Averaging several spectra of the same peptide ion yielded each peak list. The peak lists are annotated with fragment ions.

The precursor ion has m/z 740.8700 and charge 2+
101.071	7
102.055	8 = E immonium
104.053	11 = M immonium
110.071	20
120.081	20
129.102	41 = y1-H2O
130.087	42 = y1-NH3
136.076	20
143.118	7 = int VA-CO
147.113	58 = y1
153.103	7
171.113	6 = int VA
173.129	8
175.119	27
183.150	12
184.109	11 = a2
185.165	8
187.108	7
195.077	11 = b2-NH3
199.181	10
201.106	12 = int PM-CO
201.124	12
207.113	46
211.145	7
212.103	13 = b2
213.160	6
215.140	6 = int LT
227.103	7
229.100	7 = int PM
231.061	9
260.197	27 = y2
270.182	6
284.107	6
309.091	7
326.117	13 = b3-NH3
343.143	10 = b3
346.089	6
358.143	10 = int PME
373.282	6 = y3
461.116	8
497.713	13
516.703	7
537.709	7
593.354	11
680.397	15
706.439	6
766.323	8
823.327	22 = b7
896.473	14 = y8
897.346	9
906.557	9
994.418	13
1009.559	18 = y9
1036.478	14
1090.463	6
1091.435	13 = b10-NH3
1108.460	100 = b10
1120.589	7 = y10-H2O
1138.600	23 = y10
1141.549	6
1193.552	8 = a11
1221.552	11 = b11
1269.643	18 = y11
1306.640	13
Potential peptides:
- NPMELTDVADLLK + a sodium ion in place of a proton (+21.982 Da) (site open) (secure)
Protein: Aspartate--tRNA ligase (aspS, P21889) | Residues: 288-300

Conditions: Organism of origin: Escherichia coli. The technique used to fragment the peptides was HCD.